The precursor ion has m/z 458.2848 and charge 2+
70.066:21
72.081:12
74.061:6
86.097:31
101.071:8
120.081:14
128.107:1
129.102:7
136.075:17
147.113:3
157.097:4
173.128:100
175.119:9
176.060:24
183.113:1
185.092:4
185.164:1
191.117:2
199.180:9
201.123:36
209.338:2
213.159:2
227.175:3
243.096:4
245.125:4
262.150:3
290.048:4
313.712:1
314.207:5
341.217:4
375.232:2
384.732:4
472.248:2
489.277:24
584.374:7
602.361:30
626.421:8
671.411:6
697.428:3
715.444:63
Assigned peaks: y1 +R (175.119) | y2 +S (262.150) | y3 +L (375.232) | y4 +N (489.277) | y5 +L (602.361) | y6 +L (715.444) | b2 +TV (201.123) | b3 +L (314.207) | y2-NH3 (245.125) | y4-NH3 (472.248) | y6-H2O (697.428) | b2-H2O (183.113) | a1 (74.061) | a2 (173.128) | internal VL-CO (185.164) | internal LL-CO (199.180) | internal VL (213.159) | internal LL (227.175) | internal LLN (341.217) | Imm-V (72.081) | Imm-L/I (86.097)
Proposed peptide: TVLLNLSR
Conf.: 0.99
Calculated monoisotopic mass: 914.5549 Da
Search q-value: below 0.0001
Organism: Amycolatopsis mediterranei
Observed mass: 914.555 Da
Residues whose order the peaks leave open: T1-V2

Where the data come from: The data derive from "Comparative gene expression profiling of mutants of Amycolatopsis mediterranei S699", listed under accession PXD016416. The sample material stems from Amycolatopsis mediterranei S699. Sample details: material: cells. The peptides come from proteins digested with trypsin. The mass spectrometer used for acquisition was Q Exactive.